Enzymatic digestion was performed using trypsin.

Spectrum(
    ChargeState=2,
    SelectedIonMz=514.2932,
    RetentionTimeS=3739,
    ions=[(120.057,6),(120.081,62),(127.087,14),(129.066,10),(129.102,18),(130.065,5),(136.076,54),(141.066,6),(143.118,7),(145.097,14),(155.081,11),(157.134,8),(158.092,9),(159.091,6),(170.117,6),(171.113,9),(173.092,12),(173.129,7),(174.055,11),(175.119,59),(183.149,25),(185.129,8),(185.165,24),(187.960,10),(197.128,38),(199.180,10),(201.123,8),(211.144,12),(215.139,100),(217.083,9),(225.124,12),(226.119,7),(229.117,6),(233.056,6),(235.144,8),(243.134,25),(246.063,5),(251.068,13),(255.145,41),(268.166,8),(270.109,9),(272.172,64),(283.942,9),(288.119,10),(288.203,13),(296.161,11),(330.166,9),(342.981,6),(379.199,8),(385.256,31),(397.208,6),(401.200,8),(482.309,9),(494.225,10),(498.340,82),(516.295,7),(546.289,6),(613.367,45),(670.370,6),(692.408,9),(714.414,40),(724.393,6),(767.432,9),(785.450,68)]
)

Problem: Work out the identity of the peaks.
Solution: AT-CO internal (145.097) | AT-H2O internal (155.081) | LA-CO internal (157.134) | y1-NH3 (158.092) | AT internal (173.092) | y1 (175.119) | LP-CO internal (183.149) | LA internal (185.129) | DL-CO internal (201.123) | LP internal (211.144) | a2 (215.139) | TD internal (217.083) | b2-H2O (225.124) | DL internal (229.117) | b2 (243.134) | y2-NH3 (255.145) | ATD-H2O internal (270.109) | y2 (272.172) | ATD internal (288.119) | b3-H2O (296.161) | TDL internal (330.166) | y3 (385.256) | b4-H2O (397.208) | LATD internal (401.200) | y4 (498.340) | y5 (613.367) | y6 (714.414) | y7 (785.450)

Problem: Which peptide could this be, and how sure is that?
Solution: ELATDLLPR (99%)